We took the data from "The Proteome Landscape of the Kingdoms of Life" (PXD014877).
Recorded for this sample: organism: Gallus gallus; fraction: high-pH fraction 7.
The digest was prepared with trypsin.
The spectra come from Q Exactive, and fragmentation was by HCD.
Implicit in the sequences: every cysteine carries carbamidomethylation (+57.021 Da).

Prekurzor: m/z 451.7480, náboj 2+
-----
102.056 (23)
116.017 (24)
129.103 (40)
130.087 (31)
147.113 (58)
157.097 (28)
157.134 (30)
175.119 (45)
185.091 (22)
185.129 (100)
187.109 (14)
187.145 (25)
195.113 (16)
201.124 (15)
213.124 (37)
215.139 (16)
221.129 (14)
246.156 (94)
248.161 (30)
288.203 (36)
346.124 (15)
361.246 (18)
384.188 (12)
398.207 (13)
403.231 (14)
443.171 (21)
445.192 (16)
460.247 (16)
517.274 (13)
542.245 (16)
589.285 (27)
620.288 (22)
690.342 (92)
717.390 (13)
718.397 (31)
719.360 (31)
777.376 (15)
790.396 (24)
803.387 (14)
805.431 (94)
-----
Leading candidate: PSEEVLTK 0.90
Mods: none
Elemental formula: C39H67N9O15
Theoretical neutral mass: 901.4757 Da
Cleavages seen: 5 of 7
Protein: A-kinase anchoring protein 17A (AKAP17A, A0A8V0XBZ5)
Location: 169-176
Organism: Gallus gallus
Observed mass: 901.481 Da
Ions assigned: y7+ = 805.431, y1+ = 147.113, y1-H2O+ = 129.103, y6+ = 718.397, y1-NH3+ = 130.087, y2+ = 248.161, a2+ = 157.097, E immonium = 102.056, b2+ = 185.091, y3+ = 361.246, b5+ = 542.245, internal SEEV = 445.192, internal SEE = 346.124